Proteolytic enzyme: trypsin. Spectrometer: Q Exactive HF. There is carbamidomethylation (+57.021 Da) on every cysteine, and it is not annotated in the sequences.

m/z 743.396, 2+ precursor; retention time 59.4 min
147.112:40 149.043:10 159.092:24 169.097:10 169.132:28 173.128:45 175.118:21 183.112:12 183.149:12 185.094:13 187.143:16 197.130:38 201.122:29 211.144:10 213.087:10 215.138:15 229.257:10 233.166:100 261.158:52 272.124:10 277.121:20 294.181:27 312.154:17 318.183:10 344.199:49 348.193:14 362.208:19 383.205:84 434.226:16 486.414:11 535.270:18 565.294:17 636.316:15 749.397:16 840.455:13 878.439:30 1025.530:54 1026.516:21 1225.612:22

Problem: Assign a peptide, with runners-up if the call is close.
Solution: FITVFELTTSAEK (confidence 99%)

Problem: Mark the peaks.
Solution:
ion	m/z
y1	147.112
internal TV-CO	173.128
internal TV-H2O	183.112
internal IT-CO	187.143
internal IT-H2O	197.130
internal TV	201.122
internal IT	215.138
a2	233.166
b2	261.158
b3-H2O	344.199
internal TVF	348.193
b3	362.208
y4	434.226
y5	535.270
y6	636.316
y7	749.397
y8	878.439
y9	1025.530
y11	1225.612